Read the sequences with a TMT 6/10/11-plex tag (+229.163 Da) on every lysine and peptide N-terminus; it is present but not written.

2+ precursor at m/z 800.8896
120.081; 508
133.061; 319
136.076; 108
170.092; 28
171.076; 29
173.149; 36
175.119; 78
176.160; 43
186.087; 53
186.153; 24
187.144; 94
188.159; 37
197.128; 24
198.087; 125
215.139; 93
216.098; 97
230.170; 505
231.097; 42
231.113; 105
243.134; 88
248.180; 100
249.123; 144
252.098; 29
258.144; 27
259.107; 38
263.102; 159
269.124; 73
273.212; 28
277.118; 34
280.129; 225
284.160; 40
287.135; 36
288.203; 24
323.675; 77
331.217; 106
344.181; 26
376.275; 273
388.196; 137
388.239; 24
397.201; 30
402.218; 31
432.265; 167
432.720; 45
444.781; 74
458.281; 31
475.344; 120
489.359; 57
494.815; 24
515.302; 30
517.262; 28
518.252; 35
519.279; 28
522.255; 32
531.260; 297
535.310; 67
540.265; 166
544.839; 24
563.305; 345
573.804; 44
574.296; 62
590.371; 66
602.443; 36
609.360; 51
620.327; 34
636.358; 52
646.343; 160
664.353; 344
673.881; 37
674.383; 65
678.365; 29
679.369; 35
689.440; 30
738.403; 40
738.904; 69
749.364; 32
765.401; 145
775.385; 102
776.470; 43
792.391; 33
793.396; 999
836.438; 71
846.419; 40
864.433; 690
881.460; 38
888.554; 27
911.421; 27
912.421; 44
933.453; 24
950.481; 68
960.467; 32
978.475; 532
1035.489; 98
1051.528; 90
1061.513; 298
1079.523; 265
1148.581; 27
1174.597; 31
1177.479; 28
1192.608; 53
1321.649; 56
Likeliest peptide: TTMTEANTLEFN (firm)
Calculated mass: 1599.7653 Da | Bond coverage: 11 of 11 | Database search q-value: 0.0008 | From protein: GH27361p (Pgr, Q7K3N2) | Residues: 428-439 | Organism: Drosophila melanogaster | Order taken from the database: none
Peak labels:
- 133.061: y1
- 280.129: y2
- 522.255: y4
- 331.217: b1
- 432.265: b2
- 563.305: b3
- 664.353: b4
- 793.396: b5
- 864.433: b6
- 978.475: b7
- 1079.523: b8
- 1192.608: b9
- 1321.649: b10
- 263.102: y2-NH3
- 646.343: b4-H2O
- 775.385: b5-H2O
- 846.419: b6-H2O
- 960.467: b7-H2O
- 1061.513: b8-H2O
- 1174.597: b9-H2O
- 535.310: a3
- 636.358: a4
- 765.401: a5
- 836.438: a6
- 950.481: a7
- 1051.528: a8
- 186.087: internal AN
- 187.144: internal TL-CO
- 197.128: internal TL-H2O
- 198.087: internal NT-H2O
- 215.139: internal TL
- 216.098: internal NT
- 231.097: internal TE
- 243.134: internal LE
- 249.123: internal EF-CO
- 259.107: internal EF-H2O
- 269.124: internal ANT-H2O
- 277.118: internal EF
- 287.135: internal ANT
- 344.181: internal TLE
- 120.081: imm. F
- 230.170: tag ion
Another precursor seems to contribute: AKTEVTEEEFSVDVK (3+), giving y1 376.275, y2 475.344, y3 590.371, y4 689.440, y5 776.470, b4 888.554

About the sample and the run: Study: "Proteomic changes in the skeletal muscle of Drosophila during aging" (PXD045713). Material from Drosophila melanogaster was analysed. Sample conditions: run type: fraction series; strain: w1118; material: thorax (skeletal muscle), male; mixed conditions: age 1 week and 8 weeks; fraction: 8. Proteolytic enzyme: trypsin. Acquisition: HCD on Orbitrap Fusion.